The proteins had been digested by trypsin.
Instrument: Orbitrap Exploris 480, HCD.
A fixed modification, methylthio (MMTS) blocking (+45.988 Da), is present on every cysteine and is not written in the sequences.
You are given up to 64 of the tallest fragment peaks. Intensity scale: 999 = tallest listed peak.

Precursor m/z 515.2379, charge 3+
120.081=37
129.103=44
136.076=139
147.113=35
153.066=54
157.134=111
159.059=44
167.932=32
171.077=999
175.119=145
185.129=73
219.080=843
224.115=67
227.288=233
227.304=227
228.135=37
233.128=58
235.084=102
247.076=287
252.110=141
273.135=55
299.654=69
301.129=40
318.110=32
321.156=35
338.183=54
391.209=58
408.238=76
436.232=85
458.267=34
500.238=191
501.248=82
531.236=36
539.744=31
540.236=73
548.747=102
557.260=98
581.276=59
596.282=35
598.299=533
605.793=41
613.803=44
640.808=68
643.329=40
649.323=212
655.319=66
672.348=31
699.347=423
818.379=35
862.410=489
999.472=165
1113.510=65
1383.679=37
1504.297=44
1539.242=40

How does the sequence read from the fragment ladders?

The precursor appears at m/z 515.2379 with charge 3+; its neutral mass is 1542.692 Da.

y ions read from the C-terminal end; the starting point is water plus a proton (19.018):
y1 175.119: +156.101 = R
y2 338.183: +163.064 = Y
y3 501.248: +163.065 = Y
y4 598.299: +97.051 = P
y5 699.347: +101.048 = T
y6 862.410: +163.063 = Y
y7 999.472: +137.062 = H
y8 1113.510: +114.038 = N
From: last y ion; to: whole peptide (MH+); difference: 430.19 = an unassigned stretch

b ions: N-terminus first, starting mass one proton (1.007):
b2 247.076: +246.069 = a gap that may be C(+45.99) + P, or D + M (this step gives no order)
b3 318.110: +71.034 = A

Given the precursor mass, the b ion at 318.110 and the y ion at 1113.510 break bonds that are 113.09 apart: L/I

Partial sequence: <246.069>ALNHYTPYYR. L stands for leucine or isoleucine, which have the same mass.

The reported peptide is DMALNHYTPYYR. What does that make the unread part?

Gap 246.069 -> DM (246.067)
Peptide mass: 1542.693 Da (calculated).

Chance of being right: 99%
Fragment annotation:
y1	175.119
y2	338.183
y3	501.248
y4	598.299
y4 2+	299.654
y5	699.347
y6	862.410
y7	999.472
y7 2+	500.238
y8	1113.510
y8 2+	557.260
y9 2+	613.803
y10 2+	649.323
b2	247.076
b3	318.110
y2-NH3	321.156
y4-NH3	581.276
y8-NH3 2+	548.747
y10-NH3 2+	640.808
a2	219.080
int. AL-CO	157.134
int. AL	185.129
int. NH-CO	224.115
int. LN	228.135
int. NH	252.110
int. HY-CO	273.135
int. HY	301.129
int. ALNH	436.232
Y immonium	136.076